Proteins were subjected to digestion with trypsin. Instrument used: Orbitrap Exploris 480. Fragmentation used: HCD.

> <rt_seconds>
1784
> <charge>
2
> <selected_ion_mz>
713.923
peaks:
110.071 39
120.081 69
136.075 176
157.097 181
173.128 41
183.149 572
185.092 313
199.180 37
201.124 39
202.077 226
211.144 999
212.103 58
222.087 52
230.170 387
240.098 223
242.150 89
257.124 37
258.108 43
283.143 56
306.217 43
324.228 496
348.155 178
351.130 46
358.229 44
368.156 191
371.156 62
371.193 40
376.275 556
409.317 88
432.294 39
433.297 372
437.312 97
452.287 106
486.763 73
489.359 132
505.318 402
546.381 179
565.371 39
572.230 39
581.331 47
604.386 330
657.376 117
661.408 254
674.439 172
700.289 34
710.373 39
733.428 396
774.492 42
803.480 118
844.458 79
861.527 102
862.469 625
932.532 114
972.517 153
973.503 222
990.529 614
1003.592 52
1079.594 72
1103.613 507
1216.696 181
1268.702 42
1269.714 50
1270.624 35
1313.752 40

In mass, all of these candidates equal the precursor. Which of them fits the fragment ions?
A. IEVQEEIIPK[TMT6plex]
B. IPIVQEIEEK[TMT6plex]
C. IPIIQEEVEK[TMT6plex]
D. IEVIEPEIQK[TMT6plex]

Which one? C, IPIIQEEVEK[TMT6plex]. Matching b and y ions: 3 for A, 8 for B, 14 for C and 3 for D.

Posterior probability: 0.99
Fragment annotation: a2 = 183.15; b2 = 211.14; intact tag = 230.17; int(QE-H2O) = 240.10; int(IQ) = 242.15; int(QE) = 258.11; b3-H2O = 306.22; b3 = 324.23; int(IQE) = 371.19; y1 = 376.28; a4 = 409.32; b4 = 437.31; int(PIIQ) = 452.29; y6-H2O++ = 486.76; y2 = 505.32; b5 = 565.37; int(PIIQE) = 581.33; y3 = 604.39; y9++ = 657.38; int(PIIQEE) = 710.37; y4 = 733.43; y5-H2O = 844.46; y5 = 862.47; y6-H2O = 972.52; y6-NH3 = 973.50; y6 = 990.53; y7 = 1103.61; y8 = 1216.70; y9 = 1313.75